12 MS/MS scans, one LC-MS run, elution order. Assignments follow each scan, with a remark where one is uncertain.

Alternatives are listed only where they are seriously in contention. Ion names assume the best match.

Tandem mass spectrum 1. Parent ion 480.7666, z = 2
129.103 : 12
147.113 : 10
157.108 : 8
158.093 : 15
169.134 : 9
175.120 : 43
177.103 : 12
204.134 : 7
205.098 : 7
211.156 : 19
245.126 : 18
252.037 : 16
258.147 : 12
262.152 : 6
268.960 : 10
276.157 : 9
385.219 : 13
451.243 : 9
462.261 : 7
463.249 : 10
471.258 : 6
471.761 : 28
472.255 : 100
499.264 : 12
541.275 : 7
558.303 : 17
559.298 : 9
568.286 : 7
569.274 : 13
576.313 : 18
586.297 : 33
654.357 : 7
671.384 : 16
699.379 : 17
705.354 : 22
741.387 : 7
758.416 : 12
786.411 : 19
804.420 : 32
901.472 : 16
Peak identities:
175.120,y1
462.261,y4
576.313,y5
804.420,y7
385.219,b3
499.264,b4
586.297,b5
786.411,b7
157.108,y1-H2O
158.093,y1-NH3
558.303,y5-H2O
568.286,b5-H2O
569.274,b5-NH3
758.416,a7
471.761,precursor-H2O^2
472.255,precursor-NH3^2
Ranking:
  RLDNSTVR: 98%
Modified residues: none
Error: +4.0 ppm
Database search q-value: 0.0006
Species: Homo sapiens
Peptide ends: one end was not made by the enzyme

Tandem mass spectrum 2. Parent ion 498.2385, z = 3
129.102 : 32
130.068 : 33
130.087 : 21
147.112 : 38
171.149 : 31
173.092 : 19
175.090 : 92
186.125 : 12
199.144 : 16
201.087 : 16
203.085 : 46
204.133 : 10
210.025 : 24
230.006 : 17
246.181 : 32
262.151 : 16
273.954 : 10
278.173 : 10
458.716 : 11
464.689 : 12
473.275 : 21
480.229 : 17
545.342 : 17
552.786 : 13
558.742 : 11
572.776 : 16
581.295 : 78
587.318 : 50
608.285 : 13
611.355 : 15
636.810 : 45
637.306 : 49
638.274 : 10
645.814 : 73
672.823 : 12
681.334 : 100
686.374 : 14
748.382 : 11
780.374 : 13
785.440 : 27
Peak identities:
147.112,y1
246.181,y2
611.355,y5
552.786,y10^2
581.295,y11^2
645.814,y12^2
681.334,y13^2
203.085,b2
129.102,y1-H2O
130.087,y1-NH3
572.776,y11-NH3^2
636.810,y12-H2O^2
637.306,y12-NH3^2
672.823,y13-NH3^2
175.090,a2
171.149,internal VV-CO
173.092,internal AE-CO
199.144,internal VV
201.087,internal AE
Ranking:
  MAEGGGQNHHEVVK: 99%
Modified residues: none
Error: +3.2 ppm
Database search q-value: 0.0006
Species: Homo sapiens
Peptide ends: one end was not made by the enzyme

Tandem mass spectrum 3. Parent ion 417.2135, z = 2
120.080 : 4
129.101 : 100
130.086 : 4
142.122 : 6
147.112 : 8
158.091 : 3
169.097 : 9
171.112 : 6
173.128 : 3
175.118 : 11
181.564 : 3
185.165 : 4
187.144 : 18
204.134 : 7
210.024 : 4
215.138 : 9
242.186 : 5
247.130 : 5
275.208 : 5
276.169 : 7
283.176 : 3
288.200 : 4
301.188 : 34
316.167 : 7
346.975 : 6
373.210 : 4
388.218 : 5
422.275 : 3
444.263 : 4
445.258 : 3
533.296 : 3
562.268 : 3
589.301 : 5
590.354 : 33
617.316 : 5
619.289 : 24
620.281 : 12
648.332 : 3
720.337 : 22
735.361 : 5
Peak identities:
147.112,y1
204.134,y2
301.188,y3
388.218,y4
562.268,y6
619.289,y7
720.337,y8
215.138,b2
129.101,y1-H2O
130.086,y1-NH3
283.176,y3-H2O
187.144,a2
Ranking:
  ITGCASPGK: 99%
Modified residues: none
Error: +1.4 ppm
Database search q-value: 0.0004
Species: Homo sapiens

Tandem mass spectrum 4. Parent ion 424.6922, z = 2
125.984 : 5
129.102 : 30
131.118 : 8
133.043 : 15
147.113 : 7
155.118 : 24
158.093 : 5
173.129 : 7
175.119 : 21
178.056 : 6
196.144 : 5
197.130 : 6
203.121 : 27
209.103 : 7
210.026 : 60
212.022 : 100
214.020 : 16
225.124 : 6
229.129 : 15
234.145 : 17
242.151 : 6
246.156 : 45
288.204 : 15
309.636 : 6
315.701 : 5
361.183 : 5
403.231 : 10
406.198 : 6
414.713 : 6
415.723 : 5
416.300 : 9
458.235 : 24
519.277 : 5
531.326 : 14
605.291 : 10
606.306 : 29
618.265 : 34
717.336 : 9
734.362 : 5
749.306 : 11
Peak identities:
175.119,y1
246.156,y2
361.183,y3
458.235,y4
618.265,y5
309.636,y5^2
749.306,y6
158.093,y1-NH3
229.129,y2-NH3
203.121,a2
133.043,immonium C(cam)
Ranking:
  VMC[Carbamidomethyl]PDAR: 99%
Modified residues: carbamidomethylation on C3
Error: +2.1 ppm
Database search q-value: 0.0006
Species: Homo sapiens
Peptide ends: one end was not made by the enzyme

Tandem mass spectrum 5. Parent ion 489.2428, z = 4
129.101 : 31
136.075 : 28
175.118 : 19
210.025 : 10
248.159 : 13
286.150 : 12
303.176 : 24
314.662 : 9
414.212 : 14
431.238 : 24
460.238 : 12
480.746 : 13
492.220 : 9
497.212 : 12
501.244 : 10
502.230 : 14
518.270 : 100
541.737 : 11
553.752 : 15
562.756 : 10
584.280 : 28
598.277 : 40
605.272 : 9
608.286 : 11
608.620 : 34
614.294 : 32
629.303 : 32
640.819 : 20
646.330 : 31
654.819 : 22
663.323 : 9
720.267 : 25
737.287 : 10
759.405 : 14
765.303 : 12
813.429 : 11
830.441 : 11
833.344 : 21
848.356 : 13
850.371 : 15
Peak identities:
175.118,y1
303.176,y2
431.238,y3
518.270,y4
646.330,y5
759.405,y6
830.441,y7
614.294,y15^3
833.344,b7
562.756,b9^2
598.277,b10^2
654.819,b11^2
286.150,y2-NH3
414.212,y3-NH3
501.244,y4-NH3
629.303,y5-NH3
314.662,y5-H2O^2
813.429,y7-NH3
553.752,b9-H2O^2
136.075,immonium Y
Ranking:
  ISREECDKYALQSQQR: 99%
Modified residues: none
Error: +2.4 ppm
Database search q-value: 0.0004
Species: Homo sapiens

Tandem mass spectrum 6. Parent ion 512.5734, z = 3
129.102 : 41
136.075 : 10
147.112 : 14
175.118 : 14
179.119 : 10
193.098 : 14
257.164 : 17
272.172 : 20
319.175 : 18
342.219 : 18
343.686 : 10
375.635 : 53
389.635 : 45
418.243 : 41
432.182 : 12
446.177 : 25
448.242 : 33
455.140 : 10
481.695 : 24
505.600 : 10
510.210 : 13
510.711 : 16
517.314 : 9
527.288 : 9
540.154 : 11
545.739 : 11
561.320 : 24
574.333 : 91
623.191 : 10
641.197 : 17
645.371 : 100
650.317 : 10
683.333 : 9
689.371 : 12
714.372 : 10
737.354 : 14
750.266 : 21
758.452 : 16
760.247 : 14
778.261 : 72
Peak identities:
175.118,y1
319.175,y3
418.243,y4
517.314,y5
574.333,y6
645.371,y7
758.452,y8
527.288,y11^2
540.154,b5
641.197,b6
778.261,b7
389.635,b7^2
446.177,b8^2
481.695,b9^2
510.210,b10^2
623.191,b6-H2O
760.247,b7-H2O
750.266,a7
510.711,b10^2 iso1
Ranking:
  C[Pyro-carbamidomethyl]DSHGTHLAGVVSGR: 70%

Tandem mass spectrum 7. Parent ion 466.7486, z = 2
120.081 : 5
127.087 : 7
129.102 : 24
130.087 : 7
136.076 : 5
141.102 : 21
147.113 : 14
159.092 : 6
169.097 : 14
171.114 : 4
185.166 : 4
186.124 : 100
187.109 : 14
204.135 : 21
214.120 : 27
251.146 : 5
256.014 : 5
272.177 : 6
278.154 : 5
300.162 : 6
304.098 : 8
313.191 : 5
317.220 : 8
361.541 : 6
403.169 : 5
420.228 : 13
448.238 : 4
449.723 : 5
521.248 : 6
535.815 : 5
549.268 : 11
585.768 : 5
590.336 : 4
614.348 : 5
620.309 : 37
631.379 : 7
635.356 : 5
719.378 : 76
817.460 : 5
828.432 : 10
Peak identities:
147.113,y1
204.135,y2
317.220,y3
420.228,y4
549.268,y5
620.309,y6
719.378,y7
214.120,b2
313.191,b3
129.102,y1-H2O
130.087,y1-NH3
187.109,y2-NH3
186.124,a2
171.114,internal VA
304.098,internal AEC
403.169,internal VAEC
Ranking:
  NVVAECLGK: 99%
Modified residues: none
Error: +3.2 ppm
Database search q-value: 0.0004
Species: Homo sapiens

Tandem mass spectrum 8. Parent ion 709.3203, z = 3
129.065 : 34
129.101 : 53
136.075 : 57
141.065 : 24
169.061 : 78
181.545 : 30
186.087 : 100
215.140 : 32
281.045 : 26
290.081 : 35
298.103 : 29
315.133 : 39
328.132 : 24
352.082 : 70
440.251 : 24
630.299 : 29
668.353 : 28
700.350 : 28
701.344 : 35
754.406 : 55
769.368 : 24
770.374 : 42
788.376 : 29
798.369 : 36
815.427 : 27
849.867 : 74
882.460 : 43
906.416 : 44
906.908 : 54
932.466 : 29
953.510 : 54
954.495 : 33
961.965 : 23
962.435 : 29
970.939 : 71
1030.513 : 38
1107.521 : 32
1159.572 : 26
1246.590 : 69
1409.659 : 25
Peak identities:
668.353,y5
815.427,y6
1030.513,y8
1159.572,y9
1246.590,y10
1409.659,y11
798.369,y13^2
849.867,y14^2
906.416,y15^2
970.939,y16^2
186.087,b2
315.133,b3
129.101,y1-H2O
962.435,y16-NH3^2
169.061,b2-NH3
298.103,b3-NH3
290.081,internal CAD
136.075,immonium Y
Ranking:
  GQELCADYSENTFTEYKK: 99%
Modified residues: none
Error: +3.8 ppm
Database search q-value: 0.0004

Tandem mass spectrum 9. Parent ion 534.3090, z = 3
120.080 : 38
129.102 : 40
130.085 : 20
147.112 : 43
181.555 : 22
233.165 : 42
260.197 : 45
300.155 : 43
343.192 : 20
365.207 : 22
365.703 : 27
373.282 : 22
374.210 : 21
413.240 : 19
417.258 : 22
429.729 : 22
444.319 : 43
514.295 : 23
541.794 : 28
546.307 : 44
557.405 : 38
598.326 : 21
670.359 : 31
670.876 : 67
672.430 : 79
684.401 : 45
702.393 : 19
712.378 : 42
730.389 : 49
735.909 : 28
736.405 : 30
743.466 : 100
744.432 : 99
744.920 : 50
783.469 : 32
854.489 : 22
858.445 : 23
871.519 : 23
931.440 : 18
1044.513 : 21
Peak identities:
147.112,y1
260.197,y2
373.282,y3
672.430,y6
871.519,y9
730.389,b6
365.703,b6^2
129.102,y1-H2O
130.085,y1-NH3
783.469,y8-NH3
854.489,y9-NH3
712.378,b6-H2O
702.393,a6
300.155,internal ALD
413.240,internal ALDL
Ranking:
  MVQKKN[Deamidated]AAGALDLLK: 45%
  MVQKKN[Deamidated]AGAALDLLK: 25%
The order of two neighbouring residues is in doubt.

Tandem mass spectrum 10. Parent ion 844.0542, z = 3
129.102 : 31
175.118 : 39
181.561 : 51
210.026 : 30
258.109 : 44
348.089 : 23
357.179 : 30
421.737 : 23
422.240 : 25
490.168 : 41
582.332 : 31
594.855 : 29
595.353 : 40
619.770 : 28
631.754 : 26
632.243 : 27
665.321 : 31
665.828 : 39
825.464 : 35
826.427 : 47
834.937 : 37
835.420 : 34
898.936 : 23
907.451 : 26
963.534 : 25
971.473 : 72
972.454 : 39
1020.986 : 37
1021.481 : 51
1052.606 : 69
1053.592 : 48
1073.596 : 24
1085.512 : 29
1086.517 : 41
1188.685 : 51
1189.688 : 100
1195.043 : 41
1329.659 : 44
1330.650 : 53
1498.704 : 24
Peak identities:
175.118,y1
421.737,y7^2
1052.606,y9
971.473,y16^2
1020.986,y17^2
1085.512,y18^2
258.109,b3
490.168,b5
582.332,y10-H2O^2
422.240,y7^2 iso1
1021.481,y17^2 iso1
Ranking:
  AADCEVEQWDSDEPIPAKELER: 90%
Modified residues: none
Error: +3.1 ppm
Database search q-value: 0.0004
Species: Homo sapiens

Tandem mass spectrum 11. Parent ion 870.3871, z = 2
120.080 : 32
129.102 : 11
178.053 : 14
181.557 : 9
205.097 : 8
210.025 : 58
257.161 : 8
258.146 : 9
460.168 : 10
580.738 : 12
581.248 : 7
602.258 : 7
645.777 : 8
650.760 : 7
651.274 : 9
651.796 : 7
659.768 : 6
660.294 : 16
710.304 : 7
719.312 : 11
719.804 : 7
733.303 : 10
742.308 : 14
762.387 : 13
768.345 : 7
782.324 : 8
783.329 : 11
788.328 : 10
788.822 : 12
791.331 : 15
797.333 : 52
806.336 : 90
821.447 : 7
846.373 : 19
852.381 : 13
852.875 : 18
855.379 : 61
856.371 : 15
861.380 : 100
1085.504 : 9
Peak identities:
821.447,y7
1085.504,y9
660.294,y11^2
768.345,y13^2
205.097,b2
129.102,y1-H2O
257.161,y2-H2O
258.146,y2-NH3
651.796,y11-NH3^2
788.328,y14-NH3^2
861.380,precursor-H2O^2
120.080,immonium F
Ranking:
  FGSEFSPELQASFQK with a calcium ion in place of two protons (+37.947 Da); the site is not settled: 30%

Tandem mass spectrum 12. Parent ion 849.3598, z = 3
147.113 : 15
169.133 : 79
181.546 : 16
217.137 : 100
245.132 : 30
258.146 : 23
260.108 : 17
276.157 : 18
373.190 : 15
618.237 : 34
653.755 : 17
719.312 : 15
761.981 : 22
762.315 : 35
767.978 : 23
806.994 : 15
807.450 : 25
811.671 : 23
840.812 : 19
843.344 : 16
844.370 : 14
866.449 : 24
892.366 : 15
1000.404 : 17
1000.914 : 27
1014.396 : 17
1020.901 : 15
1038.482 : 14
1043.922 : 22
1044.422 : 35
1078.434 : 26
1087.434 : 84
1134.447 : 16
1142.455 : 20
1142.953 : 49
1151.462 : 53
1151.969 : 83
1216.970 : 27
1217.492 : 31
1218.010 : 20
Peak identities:
147.113,y1
276.157,y2
866.449,y7
1038.482,y9
892.366,y16^2
1000.404,y18^2
1043.922,y19^2
1087.434,y20^2
1151.462,y21^2
767.978,y21^3
1216.970,y22^2
245.132,b2
373.190,b3
258.146,y2-H2O
1078.434,y20-H2O^2
1142.455,y21-H2O^2
1142.953,y21-NH3^2
844.370,b8-H2O
217.137,a2
843.344,precursor-H2O^3
260.108,internal MQ
1000.914,y18^2 iso1
1044.422,y19^2 iso1
1151.969,y21^2 iso1
Ranking:
  IMQSSSEVGYDAMAGDFVNMVEK plus a calcium ion in place of two protons (+37.947 Da), site not determined: 40%

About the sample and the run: The material is from Homo sapiens. The digesting enzyme was trypsin. Measured on Orbitrap Eclipse (HCD).